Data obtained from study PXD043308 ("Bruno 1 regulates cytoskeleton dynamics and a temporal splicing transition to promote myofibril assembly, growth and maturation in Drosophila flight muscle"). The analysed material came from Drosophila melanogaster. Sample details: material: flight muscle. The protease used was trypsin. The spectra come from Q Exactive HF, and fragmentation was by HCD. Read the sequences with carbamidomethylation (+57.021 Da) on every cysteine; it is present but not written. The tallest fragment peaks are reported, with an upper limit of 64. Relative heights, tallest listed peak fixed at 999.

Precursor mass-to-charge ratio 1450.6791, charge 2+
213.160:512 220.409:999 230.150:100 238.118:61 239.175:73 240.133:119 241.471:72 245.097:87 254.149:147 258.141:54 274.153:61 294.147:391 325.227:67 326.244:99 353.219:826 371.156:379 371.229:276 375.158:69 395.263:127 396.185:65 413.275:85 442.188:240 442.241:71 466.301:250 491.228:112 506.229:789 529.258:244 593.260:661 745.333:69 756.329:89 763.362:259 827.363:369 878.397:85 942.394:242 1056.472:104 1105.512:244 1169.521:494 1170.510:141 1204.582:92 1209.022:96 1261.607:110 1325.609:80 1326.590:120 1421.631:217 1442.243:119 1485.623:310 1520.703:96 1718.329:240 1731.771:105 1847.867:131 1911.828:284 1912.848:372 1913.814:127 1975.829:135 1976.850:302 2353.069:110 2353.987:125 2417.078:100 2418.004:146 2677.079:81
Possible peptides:
* VIISAPSADAPM[+15.9949]FVCGVNLDAYSPDM[+15.9949]K: 99%
Molecular formula: C126H198N30O42S3; Matched intensity: 53%; Bonds covered: 15 of 26; Precursor neutral mass: 2899.344 Da
Peak labels: 213.160 [b2]; 230.150 [y2-CH4SO]; 294.147 [y2]; 326.244 [b3]; 371.156 [int PSAD]; 395.263 [b4-H2O]; 413.275 [b4]; 466.301 [b5-H2O]; 506.229 [y4]; 529.258 [y5-CH4SO]; 593.260 [y5]; 756.329 [y6]; 763.362 [y7-CH4SO]; 827.363 [y7]; 942.394 [y8]; 1105.512 [y10-CH4SO]; 1169.521 [y10]; 1204.582 [y11-CH4SO]; 1209.022 [y22(2+)]; 1261.607 [y12-CH4SO]; 1325.609 [y12]; 1421.631 [y13-CH4SO]; 1485.623 [y13]; 1520.703 [y14-CH4SO]; 1731.771 [y15]; 1975.829 [y17]; 2417.078 [y22]